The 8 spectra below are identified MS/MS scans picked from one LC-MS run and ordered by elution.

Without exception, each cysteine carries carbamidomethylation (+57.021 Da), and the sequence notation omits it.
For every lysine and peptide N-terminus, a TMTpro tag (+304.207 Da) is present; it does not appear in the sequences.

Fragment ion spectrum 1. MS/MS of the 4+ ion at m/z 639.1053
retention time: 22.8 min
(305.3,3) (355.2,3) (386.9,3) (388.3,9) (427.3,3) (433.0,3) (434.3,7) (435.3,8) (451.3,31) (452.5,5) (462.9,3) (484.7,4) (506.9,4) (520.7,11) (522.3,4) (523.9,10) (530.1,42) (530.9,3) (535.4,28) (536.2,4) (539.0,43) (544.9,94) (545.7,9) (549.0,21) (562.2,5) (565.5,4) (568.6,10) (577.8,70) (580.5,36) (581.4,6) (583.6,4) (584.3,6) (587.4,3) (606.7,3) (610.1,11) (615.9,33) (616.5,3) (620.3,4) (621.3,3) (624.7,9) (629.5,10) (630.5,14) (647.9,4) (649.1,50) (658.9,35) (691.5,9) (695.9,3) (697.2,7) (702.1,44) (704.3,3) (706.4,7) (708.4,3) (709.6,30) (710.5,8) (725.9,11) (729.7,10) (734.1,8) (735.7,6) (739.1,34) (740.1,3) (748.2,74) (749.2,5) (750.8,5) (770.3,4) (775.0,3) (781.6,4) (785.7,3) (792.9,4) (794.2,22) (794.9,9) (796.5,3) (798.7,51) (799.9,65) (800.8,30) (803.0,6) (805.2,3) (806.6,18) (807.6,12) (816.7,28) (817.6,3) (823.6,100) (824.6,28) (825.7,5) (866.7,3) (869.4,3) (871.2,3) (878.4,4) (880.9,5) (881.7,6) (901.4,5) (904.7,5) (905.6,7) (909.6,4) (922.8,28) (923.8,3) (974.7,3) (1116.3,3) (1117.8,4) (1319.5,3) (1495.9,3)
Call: EKTEAEPTHVNEEK
Confidence: almost certain
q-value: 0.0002
Measured neutral mass: 2552.392 Da
Fragment matches: 823.6 y4; 544.9 b9^3; 748.2 b8^2; 577.8 b10^3; 649.1 b6^2; 702.1 b13^3; 530.1 y11^3; 580.5 y2; 658.9 b12^3; 739.1 b8-H2O^2; 615.9 b11^3; 451.3 y1; 709.6 y3; 816.7 b9^2; 922.8 y5; 824.6 y4 isotope; 794.2 y11^2; 549.0 b4^2; 806.6 y4-NH3; 807.6 y4-NH3 isotope; 729.7 y10^2; 629.5 y8^2; 691.5 y3-H2O; 710.5 y3 isotope; 905.6 y5-NH3; 581.4 y2 isotope; 452.5 y1 isotope; 904.7 y5-H2O; 866.7 b2; 923.8 y5 isotope

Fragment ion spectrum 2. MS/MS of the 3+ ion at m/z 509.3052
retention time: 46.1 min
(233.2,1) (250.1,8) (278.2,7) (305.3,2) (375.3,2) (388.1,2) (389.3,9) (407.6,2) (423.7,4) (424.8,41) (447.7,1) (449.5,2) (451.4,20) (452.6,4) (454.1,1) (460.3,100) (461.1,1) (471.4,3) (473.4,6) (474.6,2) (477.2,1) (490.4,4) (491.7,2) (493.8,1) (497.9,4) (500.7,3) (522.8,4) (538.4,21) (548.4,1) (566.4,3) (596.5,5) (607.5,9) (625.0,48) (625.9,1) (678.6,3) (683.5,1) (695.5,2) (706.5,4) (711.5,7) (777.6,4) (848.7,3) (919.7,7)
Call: NCVVAAVGK
Confidence: almost certain
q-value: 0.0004
Measured neutral mass: 1524.894 Da
Fragment matches: 460.3 b6^2; 424.8 b5^2 or y6^2; 538.4 b8^2; 451.4 y1; 389.3 b4^2; 607.5 y3; 919.7 b6; 490.4 y2-H2O; 777.6 b4

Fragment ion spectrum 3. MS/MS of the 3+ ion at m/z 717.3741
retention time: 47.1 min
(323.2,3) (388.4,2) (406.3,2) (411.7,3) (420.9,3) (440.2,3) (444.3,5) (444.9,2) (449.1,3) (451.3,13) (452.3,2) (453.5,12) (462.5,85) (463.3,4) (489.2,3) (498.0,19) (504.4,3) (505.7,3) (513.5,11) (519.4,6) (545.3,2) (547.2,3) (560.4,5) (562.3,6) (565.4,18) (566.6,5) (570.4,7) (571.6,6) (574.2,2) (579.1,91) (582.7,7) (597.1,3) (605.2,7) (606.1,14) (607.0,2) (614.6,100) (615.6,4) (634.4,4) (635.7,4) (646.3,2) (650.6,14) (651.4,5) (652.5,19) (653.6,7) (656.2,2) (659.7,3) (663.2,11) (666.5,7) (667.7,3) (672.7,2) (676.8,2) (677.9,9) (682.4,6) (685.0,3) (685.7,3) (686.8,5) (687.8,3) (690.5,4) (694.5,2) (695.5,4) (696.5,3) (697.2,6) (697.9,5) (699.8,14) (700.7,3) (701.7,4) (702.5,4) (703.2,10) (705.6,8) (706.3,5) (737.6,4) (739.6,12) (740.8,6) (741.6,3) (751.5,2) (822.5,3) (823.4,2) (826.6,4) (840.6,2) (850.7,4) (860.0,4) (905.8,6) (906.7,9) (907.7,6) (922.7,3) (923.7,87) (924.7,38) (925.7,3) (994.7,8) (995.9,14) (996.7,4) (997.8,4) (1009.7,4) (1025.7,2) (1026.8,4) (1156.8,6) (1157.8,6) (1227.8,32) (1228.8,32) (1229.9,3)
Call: TLM(ox)SSGQMAPSSSNK
Confidence: almost certain
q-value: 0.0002
Measured neutral mass: 2149.100 Da
Fragment matches: 614.6 b9^2; 579.1 b8^2; 923.7 y6; 462.5 y6^2; 924.7 y6 isotope; 1227.8 b9; 498.0 y7^2; 652.5 y3; 565.4 y2; 699.8 y11^2; 451.3 y1; 739.6 y4; 513.5 b7^2; 663.2 b10^2; 906.7 y6-NH3; 994.7 y7; 653.6 y3 isotope; 666.5 b3; 1156.8 b8; 740.8 y4 isotope; 907.7 y6-NH3 isotope; 566.6 y2 isotope; 826.6 y5; 667.7 b3 isotope; 1025.7 b7; 406.3 b1; 452.3 y1 isotope; 840.6 b5

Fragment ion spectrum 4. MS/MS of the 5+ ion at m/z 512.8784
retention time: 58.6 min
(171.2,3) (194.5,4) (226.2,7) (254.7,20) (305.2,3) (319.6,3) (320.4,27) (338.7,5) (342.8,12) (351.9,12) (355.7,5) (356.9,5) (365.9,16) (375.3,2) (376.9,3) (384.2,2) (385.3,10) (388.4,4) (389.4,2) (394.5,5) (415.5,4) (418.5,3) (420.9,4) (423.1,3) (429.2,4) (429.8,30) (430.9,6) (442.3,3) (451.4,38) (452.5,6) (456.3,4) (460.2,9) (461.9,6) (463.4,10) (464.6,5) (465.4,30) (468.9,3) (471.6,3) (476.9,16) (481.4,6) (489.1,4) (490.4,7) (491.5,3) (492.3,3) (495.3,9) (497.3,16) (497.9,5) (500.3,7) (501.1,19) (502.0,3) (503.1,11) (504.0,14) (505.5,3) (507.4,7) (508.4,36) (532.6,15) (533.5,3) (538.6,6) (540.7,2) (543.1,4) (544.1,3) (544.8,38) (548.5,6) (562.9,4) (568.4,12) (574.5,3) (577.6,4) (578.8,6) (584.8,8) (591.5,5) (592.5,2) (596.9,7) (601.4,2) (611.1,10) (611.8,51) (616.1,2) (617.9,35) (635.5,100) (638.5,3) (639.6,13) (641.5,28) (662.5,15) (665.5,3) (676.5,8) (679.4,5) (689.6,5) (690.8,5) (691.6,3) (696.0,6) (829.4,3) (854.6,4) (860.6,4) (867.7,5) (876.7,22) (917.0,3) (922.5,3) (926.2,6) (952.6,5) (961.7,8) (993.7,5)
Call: LNPTGAAPAGCAAHSAVAMGK
Confidence: almost certain
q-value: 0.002
Measured neutral mass: 2559.356 Da
Fragment matches: 451.4 y1; 544.8 y14^3; 508.4 y2; 429.8 b6^2; 465.4 b7^2; 320.4 y3^2; 876.7 b16^2; 254.7 y2^2; 365.9 b4^2; 532.6 b2; 639.6 y3; 611.1 y17^3; 452.5 y1 isotope; 418.5 b1; 533.5 b2 isotope

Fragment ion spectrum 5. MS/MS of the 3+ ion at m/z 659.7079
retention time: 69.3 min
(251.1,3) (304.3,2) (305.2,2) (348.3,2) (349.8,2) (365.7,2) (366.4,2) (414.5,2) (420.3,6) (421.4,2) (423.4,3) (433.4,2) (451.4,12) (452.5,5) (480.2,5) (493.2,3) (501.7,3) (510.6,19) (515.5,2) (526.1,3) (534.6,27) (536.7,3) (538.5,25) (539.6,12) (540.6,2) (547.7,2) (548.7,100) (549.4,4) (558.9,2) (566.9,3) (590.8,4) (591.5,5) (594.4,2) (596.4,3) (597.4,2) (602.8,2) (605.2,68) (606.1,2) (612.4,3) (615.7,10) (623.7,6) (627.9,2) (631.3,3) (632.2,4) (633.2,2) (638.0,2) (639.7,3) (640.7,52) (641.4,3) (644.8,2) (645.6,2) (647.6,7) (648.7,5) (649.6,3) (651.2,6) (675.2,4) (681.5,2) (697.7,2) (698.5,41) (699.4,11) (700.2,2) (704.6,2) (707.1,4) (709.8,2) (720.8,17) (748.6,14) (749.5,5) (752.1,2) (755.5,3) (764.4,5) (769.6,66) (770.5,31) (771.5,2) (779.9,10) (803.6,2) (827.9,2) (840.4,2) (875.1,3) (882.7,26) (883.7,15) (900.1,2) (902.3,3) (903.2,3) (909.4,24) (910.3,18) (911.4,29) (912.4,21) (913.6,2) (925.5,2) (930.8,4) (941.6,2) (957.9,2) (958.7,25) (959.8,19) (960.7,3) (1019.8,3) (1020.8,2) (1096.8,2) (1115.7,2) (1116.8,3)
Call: DLNTPLHLACSK
Confidence: almost certain
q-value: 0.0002
Measured neutral mass: 1976.102 Da
Fragment matches: 548.7 b7^2; 605.2 b8^2; 769.6 y4; 640.7 b9^2; 698.5 y3; 770.5 y4 isotope; 882.7 y5; 538.5 y2; 958.7 b6; 510.6 y6^2; 959.8 b6 isotope; 720.8 b10^2; 883.7 y5 isotope; 748.6 b4; 539.6 y2 isotope; 451.4 y1; 699.4 y3 isotope; 779.9 y11^2; 615.7 y8^2; 647.6 b3; 420.3 b1; 749.5 b4 isotope; 1019.8 y6; 566.9 y7^2; 421.4 b1 isotope; 1020.8 y6 isotope

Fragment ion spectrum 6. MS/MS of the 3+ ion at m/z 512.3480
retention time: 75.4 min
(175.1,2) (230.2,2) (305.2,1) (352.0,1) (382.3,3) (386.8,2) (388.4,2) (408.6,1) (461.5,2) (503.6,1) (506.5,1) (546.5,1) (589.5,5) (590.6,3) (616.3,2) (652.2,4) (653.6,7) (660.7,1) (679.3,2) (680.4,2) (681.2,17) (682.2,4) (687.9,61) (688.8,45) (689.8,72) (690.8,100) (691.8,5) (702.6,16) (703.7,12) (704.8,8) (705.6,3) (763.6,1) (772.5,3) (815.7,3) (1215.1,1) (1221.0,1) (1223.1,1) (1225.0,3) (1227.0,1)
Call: GGLGLILKR
Confidence: highly likely
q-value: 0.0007
Measured neutral mass: 1534.022 Da
Fragment matches: 681.2 b8^2; 702.6 b5; 815.7 b6; 175.1 y1

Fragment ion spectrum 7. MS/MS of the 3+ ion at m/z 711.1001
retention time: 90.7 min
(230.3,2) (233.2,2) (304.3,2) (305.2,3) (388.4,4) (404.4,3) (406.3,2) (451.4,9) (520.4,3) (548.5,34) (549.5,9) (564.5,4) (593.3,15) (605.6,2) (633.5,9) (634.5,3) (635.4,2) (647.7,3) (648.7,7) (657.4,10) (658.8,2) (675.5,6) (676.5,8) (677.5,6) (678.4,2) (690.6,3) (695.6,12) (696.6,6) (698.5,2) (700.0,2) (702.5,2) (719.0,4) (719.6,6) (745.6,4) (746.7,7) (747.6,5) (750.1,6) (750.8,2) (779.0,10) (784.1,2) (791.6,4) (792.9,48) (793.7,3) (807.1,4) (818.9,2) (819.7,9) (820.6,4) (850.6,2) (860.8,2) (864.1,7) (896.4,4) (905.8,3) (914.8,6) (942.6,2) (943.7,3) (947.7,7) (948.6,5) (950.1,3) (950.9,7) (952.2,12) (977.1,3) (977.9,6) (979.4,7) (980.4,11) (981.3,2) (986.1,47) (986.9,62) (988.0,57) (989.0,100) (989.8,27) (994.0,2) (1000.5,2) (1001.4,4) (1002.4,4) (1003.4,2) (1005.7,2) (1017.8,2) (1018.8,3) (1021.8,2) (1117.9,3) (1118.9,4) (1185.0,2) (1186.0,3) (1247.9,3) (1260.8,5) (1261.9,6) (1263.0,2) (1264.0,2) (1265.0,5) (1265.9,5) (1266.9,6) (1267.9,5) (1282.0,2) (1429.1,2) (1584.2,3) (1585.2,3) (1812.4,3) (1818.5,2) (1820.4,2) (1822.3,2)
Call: TNLWQGKFPK
Confidence: almost certain
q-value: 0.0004
Measured neutral mass: 2130.278 Da
Fragment matches: 792.9 b8^2; 548.5 y2; 593.3 y5^2; 695.6 y3; 657.4 y6^2; 549.5 y2 isotope; 633.5 b3; 451.4 y1; 819.7 b4; 947.7 b5; 750.1 y7^2; 696.6 y3 isotope; 948.6 b5 isotope; 719.0 b7^2; 564.5 y4^2; 820.6 b4 isotope; 791.6 a4; 520.4 b2; 634.5 b3 isotope; 1185.0 y5; 406.3 b1

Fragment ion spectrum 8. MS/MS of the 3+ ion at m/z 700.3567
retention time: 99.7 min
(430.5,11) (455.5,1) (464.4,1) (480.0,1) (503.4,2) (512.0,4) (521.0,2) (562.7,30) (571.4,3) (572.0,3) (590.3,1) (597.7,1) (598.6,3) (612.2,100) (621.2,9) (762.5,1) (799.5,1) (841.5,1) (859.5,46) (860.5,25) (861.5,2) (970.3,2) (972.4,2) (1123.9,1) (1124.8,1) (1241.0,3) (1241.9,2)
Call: ATWYTLTVPGDSPCAR
Confidence: highly likely
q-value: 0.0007
Measured neutral mass: 2098.048 Da
Fragment matches: 612.2 b8-H2O^2; 859.5 y8; 860.5 y8 isotope; 430.5 y8^2; 621.2 b8^2; 571.4 b7^2; 1241.0 b8; 1241.9 b8 isotope; 521.0 b6^2; 503.4 y4; 762.5 y7

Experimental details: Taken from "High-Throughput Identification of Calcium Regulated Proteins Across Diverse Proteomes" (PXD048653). Sampled organism(s): Homo sapiens. Sample details: strain: HEK293T; material: cell lysate, soluble fraction after heating; treatment: thermal gradient 42-62 °C (PISA). Protein digestion was performed with trypsin. Instrument used: Orbitrap Eclipse. Fragmentation used: CID. Fragment tolerance: 0.5 m/z.